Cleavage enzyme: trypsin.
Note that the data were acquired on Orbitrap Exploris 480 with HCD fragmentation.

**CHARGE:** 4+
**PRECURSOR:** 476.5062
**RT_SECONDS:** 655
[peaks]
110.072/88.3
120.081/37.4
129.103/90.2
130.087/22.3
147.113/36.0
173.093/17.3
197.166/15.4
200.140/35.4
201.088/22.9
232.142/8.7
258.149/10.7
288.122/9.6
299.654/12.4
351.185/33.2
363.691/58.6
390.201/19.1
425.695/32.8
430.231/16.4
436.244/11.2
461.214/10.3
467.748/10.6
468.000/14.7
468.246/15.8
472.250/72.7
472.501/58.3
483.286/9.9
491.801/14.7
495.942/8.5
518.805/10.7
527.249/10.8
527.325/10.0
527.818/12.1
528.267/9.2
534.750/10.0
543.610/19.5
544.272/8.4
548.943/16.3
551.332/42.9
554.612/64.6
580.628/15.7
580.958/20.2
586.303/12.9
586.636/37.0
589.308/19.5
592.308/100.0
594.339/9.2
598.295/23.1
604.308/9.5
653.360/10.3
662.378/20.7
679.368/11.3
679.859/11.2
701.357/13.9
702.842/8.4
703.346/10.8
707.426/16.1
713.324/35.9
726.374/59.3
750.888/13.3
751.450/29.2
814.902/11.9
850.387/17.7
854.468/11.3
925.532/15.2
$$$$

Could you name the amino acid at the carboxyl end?
Lysine [K].

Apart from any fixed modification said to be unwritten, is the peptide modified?
The answer is no.

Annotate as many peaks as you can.
- 110.07: imm. H
- 120.08: imm. F
- 129.10: y1-H2O
- 130.09: y1-NH3
- 147.11: y1
- 258.15: y2-H2O
- 299.65: y5++
- 390.20: y3
- 425.70: y7++
- 461.21: y8++
- 472.25: prec-NH3++++
- 472.50: prec-NH3++++ M+1
- 483.29: b9-NH3++
- 491.80: b9++
- 518.81: b10-NH3++
- 534.75: y9++
- 554.61: y15+++
- 586.30: b16+++
- 592.31: y16+++
- 598.30: y5
- 653.36: b12++
- 702.84: y13++
- 703.35: y13++ M+1
- 713.32: y6
- 850.39: y7

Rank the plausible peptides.
KLTRPPAAFAHDAHNEK (99%)

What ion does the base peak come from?
m/z 592.308 corresponds to y16+++, i.e. the last 16 residues (LTRPPAAFAHDAHNEK), charge 3+.

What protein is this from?
Cytochrome C (C3Y92_01885, A0A4P6HLV9, Solidesulfovibrio carbinolicus), residues 40 to 56.

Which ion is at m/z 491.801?
The peak at m/z 491.801 comes from b9++, that is, the first 9 residues (KLTRPPAAF), charge 2+.